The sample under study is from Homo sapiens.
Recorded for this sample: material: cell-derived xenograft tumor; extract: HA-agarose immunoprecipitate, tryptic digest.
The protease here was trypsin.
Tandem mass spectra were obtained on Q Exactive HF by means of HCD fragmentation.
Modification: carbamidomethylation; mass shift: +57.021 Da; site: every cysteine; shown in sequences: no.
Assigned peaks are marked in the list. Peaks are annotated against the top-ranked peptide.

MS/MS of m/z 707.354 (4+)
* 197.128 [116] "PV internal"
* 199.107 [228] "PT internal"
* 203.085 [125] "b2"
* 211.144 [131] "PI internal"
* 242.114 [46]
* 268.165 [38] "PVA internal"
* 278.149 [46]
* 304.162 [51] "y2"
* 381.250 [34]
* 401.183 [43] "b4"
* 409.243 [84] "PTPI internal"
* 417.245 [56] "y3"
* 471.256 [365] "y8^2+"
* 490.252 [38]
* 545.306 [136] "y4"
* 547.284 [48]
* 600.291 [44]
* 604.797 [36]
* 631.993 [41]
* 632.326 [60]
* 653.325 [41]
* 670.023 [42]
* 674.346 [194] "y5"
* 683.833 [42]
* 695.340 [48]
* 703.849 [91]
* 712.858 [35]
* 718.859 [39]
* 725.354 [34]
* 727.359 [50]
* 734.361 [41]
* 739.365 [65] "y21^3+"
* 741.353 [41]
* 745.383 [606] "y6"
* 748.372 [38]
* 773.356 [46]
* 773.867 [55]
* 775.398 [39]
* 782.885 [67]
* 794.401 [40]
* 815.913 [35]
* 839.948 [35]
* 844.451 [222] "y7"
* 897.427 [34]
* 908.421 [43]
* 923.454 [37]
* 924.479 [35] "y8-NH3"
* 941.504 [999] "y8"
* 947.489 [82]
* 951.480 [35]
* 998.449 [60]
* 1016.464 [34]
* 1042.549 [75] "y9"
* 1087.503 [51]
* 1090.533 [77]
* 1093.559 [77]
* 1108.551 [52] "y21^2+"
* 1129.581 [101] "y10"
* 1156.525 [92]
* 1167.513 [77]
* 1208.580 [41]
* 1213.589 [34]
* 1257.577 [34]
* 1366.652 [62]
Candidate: MAPTPIPTRSPSDSSTASTPVAEQIER
Match probability: 90%
Matched intensity: 64%
Bonds covered: 12 of 26
Residues whose order the peaks leave open: M1-A2, P3-T4, P5-I6, P7-A17, E26-R27